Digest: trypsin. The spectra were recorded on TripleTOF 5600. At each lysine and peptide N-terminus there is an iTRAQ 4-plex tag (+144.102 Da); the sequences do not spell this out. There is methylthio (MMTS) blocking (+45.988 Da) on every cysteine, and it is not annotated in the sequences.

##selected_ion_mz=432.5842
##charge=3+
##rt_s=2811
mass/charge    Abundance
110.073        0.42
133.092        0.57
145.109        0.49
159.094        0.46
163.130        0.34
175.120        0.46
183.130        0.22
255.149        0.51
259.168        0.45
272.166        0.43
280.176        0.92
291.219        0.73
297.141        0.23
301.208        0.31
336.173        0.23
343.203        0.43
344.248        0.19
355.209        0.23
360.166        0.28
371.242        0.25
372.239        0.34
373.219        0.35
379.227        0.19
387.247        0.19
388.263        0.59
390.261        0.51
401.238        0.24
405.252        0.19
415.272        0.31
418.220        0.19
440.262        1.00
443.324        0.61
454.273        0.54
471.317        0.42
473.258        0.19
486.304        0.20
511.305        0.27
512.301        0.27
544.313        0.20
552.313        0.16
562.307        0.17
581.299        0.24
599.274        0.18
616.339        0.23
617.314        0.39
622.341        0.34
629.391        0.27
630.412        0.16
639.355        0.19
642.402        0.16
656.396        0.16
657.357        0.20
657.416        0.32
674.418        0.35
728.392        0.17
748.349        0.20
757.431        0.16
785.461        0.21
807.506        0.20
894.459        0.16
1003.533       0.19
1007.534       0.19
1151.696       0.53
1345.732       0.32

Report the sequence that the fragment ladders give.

The precursor ion at m/z 432.5842 carries charge 3+, so its neutral mass is 1294.731 Da.

y series, reading in from the C-terminus, initial value water plus a proton (19.018):
y1 175.120: +156.102 = R
y2 272.166: +97.046 = P
y3 343.203: +71.037 = A
y4 440.262: +97.059 = P
y5 511.305: +71.043 = A
y6 639.355: +128.050 = Q
Step from the last y ion to MH+: 656.38 = a gap of unknown composition

b-ion ladder, read starting at the N-terminus, from a single proton (1.007):
b1 301.208: +300.201 = R with the terminal +144.10
b3 471.317: +170.109 = a gap, perhaps A + V, or G + L/I
b5 785.461: +314.144 = a gap, perhaps Q + W

Given the precursor mass, the b ion at 471.317 and the y ion at 639.355 break bonds that are 186.07 apart: W

Result: R{170.109}WQAPAPR, incomplete where a mass is shown.

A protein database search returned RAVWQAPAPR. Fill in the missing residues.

The gap of 170.109 is AV, calculated 170.106.
The peptide's calculated mass is 1294.738 Da.

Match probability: 0.99
What each peak is: intact tag 145.109 | imm. W 159.094 | y(1) 175.120 | y(2)-NH3 255.149 | y(2) 272.166 | b(1) 301.208 | y(3) 343.203 | a(2) 344.248 | y(4) 440.262 | a(3) 443.324 | b(3) 471.317 | y(5) 511.305 | b(9)-H2O(2+) 552.313 | y(6)-NH3 622.341 | y(6) 639.355 | b(5) 785.461 | b(8)-NH3 1007.534